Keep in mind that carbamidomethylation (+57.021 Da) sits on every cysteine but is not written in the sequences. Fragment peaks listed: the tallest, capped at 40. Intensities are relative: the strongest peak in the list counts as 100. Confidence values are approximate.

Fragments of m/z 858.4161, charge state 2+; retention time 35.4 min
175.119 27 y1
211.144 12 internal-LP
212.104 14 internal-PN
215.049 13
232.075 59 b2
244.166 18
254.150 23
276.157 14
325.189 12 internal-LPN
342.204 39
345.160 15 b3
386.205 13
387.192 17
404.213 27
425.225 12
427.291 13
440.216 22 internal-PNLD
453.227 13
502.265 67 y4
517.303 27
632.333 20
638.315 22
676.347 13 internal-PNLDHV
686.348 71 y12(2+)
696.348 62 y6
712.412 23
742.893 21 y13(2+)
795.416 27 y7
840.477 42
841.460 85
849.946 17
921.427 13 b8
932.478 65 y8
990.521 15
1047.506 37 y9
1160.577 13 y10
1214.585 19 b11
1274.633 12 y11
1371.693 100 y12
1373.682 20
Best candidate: ACLPNLDHVGHPTER [firm, 99%]
Chemical formula: C72H114N24O23S
Precursor error: -1.9 ppm
Intensity explained: 59%
Source protein: NADH-cytochrome b5 reductase 3 (CYB5R3, P00387)
Residues: 283-297
Protein's organism: Homo sapiens
Cleavage: one end was not made by the enzyme

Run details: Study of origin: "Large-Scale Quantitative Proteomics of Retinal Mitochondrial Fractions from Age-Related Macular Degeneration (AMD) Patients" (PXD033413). The sample derives from Homo sapiens. Conditions of this sample: material: retinal pigment epithelium, organelle-enriched fraction; clinical group: no AMD (Minnesota Grading System stage 1). Digestion was done with trypsin. Source instrument: Orbitrap Fusion Lumos.